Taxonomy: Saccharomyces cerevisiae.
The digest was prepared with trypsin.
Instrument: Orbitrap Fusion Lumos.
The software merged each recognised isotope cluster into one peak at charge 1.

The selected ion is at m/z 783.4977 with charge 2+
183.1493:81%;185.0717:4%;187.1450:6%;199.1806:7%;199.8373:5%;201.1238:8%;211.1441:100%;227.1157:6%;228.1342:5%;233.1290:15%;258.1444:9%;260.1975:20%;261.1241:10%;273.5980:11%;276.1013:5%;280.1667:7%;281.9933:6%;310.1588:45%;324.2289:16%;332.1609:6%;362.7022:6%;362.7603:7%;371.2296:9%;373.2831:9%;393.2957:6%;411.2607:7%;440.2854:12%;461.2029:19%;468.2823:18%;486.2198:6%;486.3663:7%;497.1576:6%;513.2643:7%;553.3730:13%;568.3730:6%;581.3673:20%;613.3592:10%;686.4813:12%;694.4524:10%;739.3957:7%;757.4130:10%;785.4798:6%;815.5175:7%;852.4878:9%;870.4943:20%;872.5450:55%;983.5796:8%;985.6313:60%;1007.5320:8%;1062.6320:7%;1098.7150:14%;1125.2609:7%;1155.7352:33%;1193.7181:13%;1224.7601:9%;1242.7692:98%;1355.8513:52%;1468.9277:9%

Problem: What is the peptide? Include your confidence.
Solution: PLISGLLGESLLIIK [very strong]

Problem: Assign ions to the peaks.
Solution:
m/z 260.20: y2
m/z 373.28: y3
m/z 486.37: y4
m/z 686.48: y6
m/z 815.52: y7
m/z 872.55: y8
m/z 985.63: y9
m/z 1098.72: y10
m/z 1155.74: y11
m/z 1242.77: y12
m/z 1355.85: y13
m/z 1468.93: y14
m/z 211.14: b2
m/z 324.23: b3
m/z 411.26: b4
m/z 468.28: b5
m/z 581.37: b6
m/z 694.45: b7
m/z 1193.72: b12
m/z 1224.76: y12-H2O
m/z 183.15: a2
m/z 440.29: a5
m/z 553.37: a6
m/z 201.12: int. IS
m/z 258.14: int. ISG
m/z 371.23: int. LISG

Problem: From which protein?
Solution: Protein PAM1 (PAM1, P37304), residues 247 to 261.

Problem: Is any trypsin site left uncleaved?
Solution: None.

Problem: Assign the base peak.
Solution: Peak at m/z 211.1441, assigned b2: the first 2 residues (PL), charge 1+.

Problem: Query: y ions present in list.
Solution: y2, y3, y4, y6, y7, y8, y9, y10, y11, y12, y13 and y14.